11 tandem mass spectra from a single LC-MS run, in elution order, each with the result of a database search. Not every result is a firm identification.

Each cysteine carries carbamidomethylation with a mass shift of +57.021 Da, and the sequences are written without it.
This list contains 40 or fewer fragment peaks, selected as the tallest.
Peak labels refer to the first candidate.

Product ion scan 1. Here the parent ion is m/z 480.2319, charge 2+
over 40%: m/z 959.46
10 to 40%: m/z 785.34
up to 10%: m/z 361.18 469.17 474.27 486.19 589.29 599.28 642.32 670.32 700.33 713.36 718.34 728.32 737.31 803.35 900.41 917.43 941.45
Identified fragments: 361.18 y3, 474.27 y4, 589.29 y5, 718.34 y6, 486.19 b4, 599.28 b5, 670.32 b6, 785.34 b7, 700.33 y6-H2O, 469.17 b4-NH3, 642.32 a6, 959.46 precursor
Call: [Formyl]-GREDIADR
ID confidence: 80%
Other candidates: other (20%)
Neutral mass: 958.449 Da

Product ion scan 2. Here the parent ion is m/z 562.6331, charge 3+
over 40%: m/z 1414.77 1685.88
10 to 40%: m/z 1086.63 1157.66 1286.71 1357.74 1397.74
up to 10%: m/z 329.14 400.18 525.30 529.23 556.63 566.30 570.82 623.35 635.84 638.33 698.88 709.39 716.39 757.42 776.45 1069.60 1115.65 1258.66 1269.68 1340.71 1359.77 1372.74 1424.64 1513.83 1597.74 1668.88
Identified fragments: 776.45 y7, 1086.63 y10, 1157.66 y11, 1286.71 y12, 1357.74 y13, 1414.77 y14, 1513.83 y15, 757.42 y15^2, 329.14 b4, 400.18 b5, 529.23 b6, 1069.60 y10-NH3, 570.82 y11-NH3^2, 1269.68 y12-NH3, 1340.71 y13-NH3, 1397.74 y14-NH3, 698.88 y14-H2O^2, 556.63 precursor-H2O^3, 1685.88 precursor
Call: [Formyl]-GSVGAEAPGRPPGPRPR
ID confidence: 40%
Other candidates: other (60%)
Neutral mass: 1684.877 Da

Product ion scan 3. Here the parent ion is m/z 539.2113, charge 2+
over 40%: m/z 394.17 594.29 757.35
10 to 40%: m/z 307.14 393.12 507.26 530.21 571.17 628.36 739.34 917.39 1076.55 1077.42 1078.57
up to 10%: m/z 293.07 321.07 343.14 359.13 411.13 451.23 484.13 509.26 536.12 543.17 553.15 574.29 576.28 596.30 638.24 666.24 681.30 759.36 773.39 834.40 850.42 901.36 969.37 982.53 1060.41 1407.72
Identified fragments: 307.14 y2, 394.17 y3, 507.26 y4, 594.29 y5, 757.35 y6, 917.39 y7, 321.07 b2, 484.13 b3, 571.17 b4, 576.28 y5-H2O, 739.34 y6-H2O, 553.15 b4-H2O, 666.24 b5-H2O, 293.07 a2, 543.17 a4, 530.21 precursor-H2O^2, 1077.42 precursor, 393.12 CYS-H2O internal, 411.13 CYS internal
Call: CCYSISCK
ID confidence: 99%
Other candidates: nothing close
Neutral mass: 1076.408 Da

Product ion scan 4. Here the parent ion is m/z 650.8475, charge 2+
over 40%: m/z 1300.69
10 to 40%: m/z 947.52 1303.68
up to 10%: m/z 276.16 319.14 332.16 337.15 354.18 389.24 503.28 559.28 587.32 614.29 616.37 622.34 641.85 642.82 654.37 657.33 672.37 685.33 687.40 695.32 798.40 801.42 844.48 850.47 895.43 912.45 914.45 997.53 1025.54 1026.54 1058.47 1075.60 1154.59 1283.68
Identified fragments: 276.16 y2, 389.24 y3, 503.28 y4, 616.37 y5, 687.40 y6, 850.47 y7, 947.52 y8, 1075.60 y9, 354.18 b3, 614.29 b5, 685.33 b6, 798.40 b7, 912.45 b8, 1025.54 b9, 1154.59 b10, 337.15 b3-NH3, 895.43 b8-NH3, 657.33 a6, 641.85 precursor-H2O^2, 1300.69 precursor, 332.16 PYA internal, 672.37 PYALNL internal, 1026.54 b9+i
Call: [Glu->pyro-Glu]-ENKPYALNLEK
ID confidence: 65%
Other candidates: other (35%)
Neutral mass: 1299.680 Da

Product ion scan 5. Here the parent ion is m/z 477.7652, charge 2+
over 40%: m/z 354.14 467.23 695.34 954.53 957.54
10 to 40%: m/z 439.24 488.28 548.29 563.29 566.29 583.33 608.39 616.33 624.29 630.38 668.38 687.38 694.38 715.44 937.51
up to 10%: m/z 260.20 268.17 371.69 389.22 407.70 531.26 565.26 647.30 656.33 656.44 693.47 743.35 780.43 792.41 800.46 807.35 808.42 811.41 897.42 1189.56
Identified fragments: 260.20 y2, 715.44 y6, 354.14 b3, 467.23 b4, 566.29 b5, 695.34 b6, 808.42 b7, 548.29 b5-H2O, 780.43 a7
Call: QE[Dehydrated]NIVELK
ID confidence: 35%
Other candidates: other (65%)
Neutral mass: 953.516 Da

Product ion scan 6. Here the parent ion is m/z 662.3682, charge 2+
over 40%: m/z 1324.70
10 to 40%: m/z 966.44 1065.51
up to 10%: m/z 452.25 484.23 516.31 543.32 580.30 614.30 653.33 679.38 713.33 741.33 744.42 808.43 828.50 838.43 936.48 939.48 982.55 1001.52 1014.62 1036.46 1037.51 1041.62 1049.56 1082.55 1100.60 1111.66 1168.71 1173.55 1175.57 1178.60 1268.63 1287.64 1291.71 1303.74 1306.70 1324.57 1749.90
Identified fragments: no assignments
Call: unassigned
Neutral mass: 1322.722 Da

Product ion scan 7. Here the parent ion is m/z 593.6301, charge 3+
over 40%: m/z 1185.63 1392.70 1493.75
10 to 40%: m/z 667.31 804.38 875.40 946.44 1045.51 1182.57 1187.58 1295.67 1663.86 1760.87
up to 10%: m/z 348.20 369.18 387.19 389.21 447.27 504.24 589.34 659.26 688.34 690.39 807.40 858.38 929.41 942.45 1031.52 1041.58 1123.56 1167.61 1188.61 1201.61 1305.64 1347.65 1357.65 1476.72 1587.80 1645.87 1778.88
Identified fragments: 389.21 y3, 504.24 y4, 667.31 y5, 875.40 y7, 946.44 y8, 1045.51 y9, 1182.57 y10, 1295.67 y11, 1392.70 y12, 1493.75 y13, 1663.86 y15, 387.19 b4, 858.38 y7-NH3, 929.41 y8-NH3, 688.34 y12-NH3^2, 1476.72 y13-NH3, 369.18 b4-H2O, 1778.88 precursor, 348.20 PLH internal, 447.27 PLHV internal
Call: [Formyl]-SGLTPLHVAAHYDNQK
ID confidence: 75%
Other candidates: SGLT[Formyl]PLHVAAHYDNQK (5%); S[Formyl]GLTPLHVAAHYDNQK (5%); other (15%)
Neutral mass: 1777.868 Da

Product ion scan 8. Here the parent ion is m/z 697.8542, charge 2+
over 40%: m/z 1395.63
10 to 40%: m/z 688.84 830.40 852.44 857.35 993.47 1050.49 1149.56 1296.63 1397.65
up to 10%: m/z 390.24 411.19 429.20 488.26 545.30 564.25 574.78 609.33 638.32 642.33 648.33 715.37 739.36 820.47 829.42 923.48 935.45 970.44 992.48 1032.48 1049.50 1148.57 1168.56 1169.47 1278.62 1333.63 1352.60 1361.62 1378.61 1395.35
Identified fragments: 545.30 y5, 715.37 y7, 829.42 y8, 992.48 y9, 1049.50 y10, 1148.57 y11, 574.78 y11^2, 648.33 y12^2, 1032.48 y10-NH3, 1278.62 y12-NH3, 688.84 precursor-H2O^2
Call: VFVGYNST[Dehydrated]GAELR
ID confidence: 25%
Other candidates: VFVGYNS[Dehydrated]TGAELR (15%); other (60%)
Neutral mass: 1393.694 Da

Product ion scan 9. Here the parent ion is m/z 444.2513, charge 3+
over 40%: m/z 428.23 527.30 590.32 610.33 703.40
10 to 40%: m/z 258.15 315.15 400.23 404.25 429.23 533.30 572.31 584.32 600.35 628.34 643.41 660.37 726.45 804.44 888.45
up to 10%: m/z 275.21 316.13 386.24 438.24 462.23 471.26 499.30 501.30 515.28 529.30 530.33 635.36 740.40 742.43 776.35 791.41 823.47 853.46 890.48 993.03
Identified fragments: no assignments
Call: unidentified
Neutral mass: 1329.732 Da

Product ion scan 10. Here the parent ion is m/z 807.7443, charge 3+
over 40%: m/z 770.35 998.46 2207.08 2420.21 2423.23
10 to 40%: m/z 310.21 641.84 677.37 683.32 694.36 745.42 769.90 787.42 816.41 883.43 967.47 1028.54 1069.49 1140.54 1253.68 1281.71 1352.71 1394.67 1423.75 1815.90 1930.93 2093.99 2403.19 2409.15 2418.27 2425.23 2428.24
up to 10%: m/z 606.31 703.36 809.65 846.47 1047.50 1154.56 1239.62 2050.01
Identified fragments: 1140.54 y10, 1239.62 y11, 816.41 y15^2, 1815.90 y17, 1930.93 y18, 2093.99 y19, 1047.50 y19^2, 2207.08 y20, 1154.56 y21^2, 606.31 b5, 1028.54 b9, 1281.71 b12, 1352.71 b13, 1423.75 b14, 769.90 b15^2, 310.21 b3-H2O, 703.36 b14-H2O^2, 1253.68 a12
Call: LTLYDIAHTPGVAADLSHIET[Formyl]R
ID confidence: 45%
Other candidates: LTLYDIAHTPGVAADLS[Formyl]HIETR (40%); other (15%)
Neutral mass: 2420.211 Da

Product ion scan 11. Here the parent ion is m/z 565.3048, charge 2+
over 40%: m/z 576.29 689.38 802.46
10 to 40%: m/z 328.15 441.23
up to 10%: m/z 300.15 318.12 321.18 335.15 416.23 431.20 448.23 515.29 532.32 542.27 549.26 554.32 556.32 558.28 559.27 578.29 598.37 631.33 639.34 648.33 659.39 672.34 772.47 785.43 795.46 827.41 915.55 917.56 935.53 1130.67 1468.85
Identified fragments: 335.15 y2, 448.23 y3, 576.29 y4, 689.38 y5, 802.46 y6, 915.55 y7, 328.15 b3, 441.23 b4, 554.32 b5, 795.46 b7, 318.12 y2-NH3, 431.20 y3-NH3, 558.28 y4-H2O, 559.27 y4-NH3, 672.34 y5-NH3, 785.43 y6-NH3, 300.15 a3
Call: [Formyl]-GELLLQLCR
ID confidence: 90%
Other candidates: nothing close
Neutral mass: 1128.595 Da

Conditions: The sample was sourced from Mus musculus. Recorded for this sample: extract: BONCAT-labelled protein enrichment (DBCO beads). The protease used was trypsin. Acquisition instrument: timsTOF Pro.